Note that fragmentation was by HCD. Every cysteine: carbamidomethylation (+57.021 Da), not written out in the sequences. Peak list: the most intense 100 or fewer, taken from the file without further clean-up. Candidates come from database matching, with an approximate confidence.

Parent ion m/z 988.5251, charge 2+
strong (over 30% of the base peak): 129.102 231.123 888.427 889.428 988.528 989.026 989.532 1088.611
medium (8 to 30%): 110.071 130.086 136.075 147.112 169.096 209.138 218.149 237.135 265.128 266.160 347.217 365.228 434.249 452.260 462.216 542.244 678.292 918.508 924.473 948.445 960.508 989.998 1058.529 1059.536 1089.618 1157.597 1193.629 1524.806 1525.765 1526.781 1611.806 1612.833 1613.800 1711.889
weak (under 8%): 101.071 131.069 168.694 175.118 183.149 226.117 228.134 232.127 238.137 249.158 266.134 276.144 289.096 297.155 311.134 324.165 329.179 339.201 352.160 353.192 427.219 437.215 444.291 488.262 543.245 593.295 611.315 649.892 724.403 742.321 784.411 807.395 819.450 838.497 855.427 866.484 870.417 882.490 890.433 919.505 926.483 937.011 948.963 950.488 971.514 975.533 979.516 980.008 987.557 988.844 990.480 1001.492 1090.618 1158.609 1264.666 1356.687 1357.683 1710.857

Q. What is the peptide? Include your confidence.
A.
* KHVSPAGAAVGIPLSEDEAK (confidence 0.99)

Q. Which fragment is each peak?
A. y8 at 888.427 | b12 at 1088.611 | y8 13C at 889.428 | y1-H2O at 129.102 | b3 at 365.228 | imm H at 110.071 | b12 13C at 1089.618 | b2 at 266.160 | b4 at 452.260 | internal HV at 237.135 | b17-NH3 at 1612.833 | y17 at 1611.806 | y6 at 678.292 | y10 at 1058.529 | y2 at 218.149 | b3-H2O at 347.217 | y1 at 147.112 | y19^2 at 924.473 | y4 at 462.216 | y10 13C at 1059.536 | b10 at 918.508 | internal PLSED at 542.244 | internal PA at 169.096 | y1-NH3 at 130.086 | y11 at 1157.597 | internal HV-CO at 209.138 | b4-H2O at 434.249 | b12 13C2 at 1090.618 | y8-H2O at 870.417 | internal PAG at 226.117 | internal HVS at 324.165 | y14 at 1356.687 | y3-H2O at 329.179 | b11 at 975.533 | y11 13C at 1158.609 | b10 13C at 919.505 | b9 at 819.450 | internal PLSE at 427.219 | internal AVG at 228.134 | p-H2O^2 at 979.516 | y8 13C2 at 890.433 | internal PAGA at 297.155 | y14 13C at 1357.683 | internal PLSED 13C at 543.245 | internal HV 13C at 238.137

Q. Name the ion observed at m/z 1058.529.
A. m/z 1058.529 is assigned as y10, that is, the last 10 residues (GIPLSEDEAK), charge 1+.

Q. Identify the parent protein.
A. Bifunctional purine biosynthesis protein ATIC (ATIC, P31939), residues 266 to 285.

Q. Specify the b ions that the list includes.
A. b2, b3, b4, b9, b10, b11 and b12.